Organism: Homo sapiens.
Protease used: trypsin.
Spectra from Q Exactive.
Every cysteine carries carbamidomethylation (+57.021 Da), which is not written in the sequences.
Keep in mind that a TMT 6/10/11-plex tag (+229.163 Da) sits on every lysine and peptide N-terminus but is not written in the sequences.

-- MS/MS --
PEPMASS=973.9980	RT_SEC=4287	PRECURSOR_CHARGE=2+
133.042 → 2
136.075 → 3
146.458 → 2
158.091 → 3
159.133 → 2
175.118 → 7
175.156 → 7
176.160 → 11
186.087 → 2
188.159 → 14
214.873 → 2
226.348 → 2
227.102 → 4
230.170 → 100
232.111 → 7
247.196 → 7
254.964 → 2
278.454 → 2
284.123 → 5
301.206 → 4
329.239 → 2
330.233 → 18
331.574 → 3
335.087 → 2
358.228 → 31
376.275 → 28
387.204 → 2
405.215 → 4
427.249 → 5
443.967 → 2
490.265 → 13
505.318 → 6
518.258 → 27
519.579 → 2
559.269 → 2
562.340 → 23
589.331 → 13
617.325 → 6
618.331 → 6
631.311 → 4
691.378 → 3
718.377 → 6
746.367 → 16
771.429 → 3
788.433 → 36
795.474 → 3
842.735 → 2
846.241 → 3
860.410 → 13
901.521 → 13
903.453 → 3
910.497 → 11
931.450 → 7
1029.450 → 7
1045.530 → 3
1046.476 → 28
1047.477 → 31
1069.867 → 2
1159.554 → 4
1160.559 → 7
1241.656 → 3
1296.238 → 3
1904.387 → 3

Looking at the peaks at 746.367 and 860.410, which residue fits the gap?
For a gap of 114.043, the match is asparagine (N), with residue mass 114.043.

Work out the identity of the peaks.
133.042 (immonium C(cam)), 158.091 (internal NA-CO), 186.087 (internal NA), 227.102 (internal PE), 230.170 (intact tag), 284.123 (internal PEG), 330.233 (a1), 358.228 (b1), 376.275 (y1), 490.265 (a2), 505.318 (y2), 518.258 (b2), 562.340 (y3), 589.331 (a3), 617.325 (b3), 691.378 (y4), 718.377 (a4), 746.367 (b4), 788.433 (y5), 860.410 (b5), 901.521 (y6), 903.453 (a6), 931.450 (b6), 1029.450 (b7-NH3), 1046.476 (b7), 1047.477 (b7 isotope), 1159.554 (b8)

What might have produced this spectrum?
QCVENADLPEGEK, probability 99%

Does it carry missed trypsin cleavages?
No missed cleavages.

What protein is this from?
26S proteasome non-ATPase regulatory subunit 1 (PSMD1, Q99460), residues 111 to 123.

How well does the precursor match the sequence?
That is an error of -0.3 ppm, since the calculated m/z is 973.9983.